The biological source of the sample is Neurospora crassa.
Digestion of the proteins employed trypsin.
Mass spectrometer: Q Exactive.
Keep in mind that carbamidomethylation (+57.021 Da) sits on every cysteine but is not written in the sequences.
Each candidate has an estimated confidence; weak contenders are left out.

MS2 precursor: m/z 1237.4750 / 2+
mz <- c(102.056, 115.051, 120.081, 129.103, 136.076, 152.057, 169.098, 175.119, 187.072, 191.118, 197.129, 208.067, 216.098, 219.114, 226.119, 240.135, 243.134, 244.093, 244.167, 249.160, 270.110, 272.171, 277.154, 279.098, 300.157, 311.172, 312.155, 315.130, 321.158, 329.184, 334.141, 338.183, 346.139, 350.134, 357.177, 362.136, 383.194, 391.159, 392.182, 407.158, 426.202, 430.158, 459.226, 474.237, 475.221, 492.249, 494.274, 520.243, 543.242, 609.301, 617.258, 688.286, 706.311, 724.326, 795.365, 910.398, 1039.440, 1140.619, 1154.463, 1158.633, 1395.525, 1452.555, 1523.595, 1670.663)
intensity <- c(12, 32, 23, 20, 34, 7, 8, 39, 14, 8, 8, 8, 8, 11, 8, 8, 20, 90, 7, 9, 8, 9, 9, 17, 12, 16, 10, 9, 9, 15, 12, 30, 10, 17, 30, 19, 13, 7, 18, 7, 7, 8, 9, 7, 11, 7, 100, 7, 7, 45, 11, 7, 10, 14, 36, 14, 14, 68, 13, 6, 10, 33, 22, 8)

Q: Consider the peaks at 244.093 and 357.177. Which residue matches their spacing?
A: Gap: 113.084 | Match: leucine or isoleucine (L/I) | Residue mass: 113.084

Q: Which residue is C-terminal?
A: It is arginine (R).

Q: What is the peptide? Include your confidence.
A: GGELYDAFAGGS(ph)DDEDADDGVYR (confidence 0.99)

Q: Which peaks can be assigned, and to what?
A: {"102.06": "imm E", "115.05": "b2", "120.08": "imm F", "136.08": "imm Y", "175.12": "y1", "187.07": "internal GE", "191.12": "internal AF-CO", "216.10": "a3", "219.11": "internal AF", "243.13": "internal EL", "244.09": "b3", "249.16": "internal LY-CO", "277.15": "internal LY", "279.10": "internal YD", "300.16": "internal GEL", "321.16": "y2-NH3", "329.18": "a4", "334.14": "internal DAF", "338.18": "y2", "350.13": "internal YDA", "357.18": "b4", "392.18": "internal LYD", "492.25": "a5", "494.27": "y4", "520.24": "b5", "609.30": "y5", "617.26": "b6-H2O", "688.29": "b7-H2O", "706.31": "b7", "724.33": "y6", "795.37": "y7", "910.40": "y8", "1039.44": "y9", "1154.46": "y10", "1395.53": "y13-H3PO4", "1452.56": "y14-H3PO4", "1523.60": "y15-H3PO4", "1670.66": "y16-H3PO4"}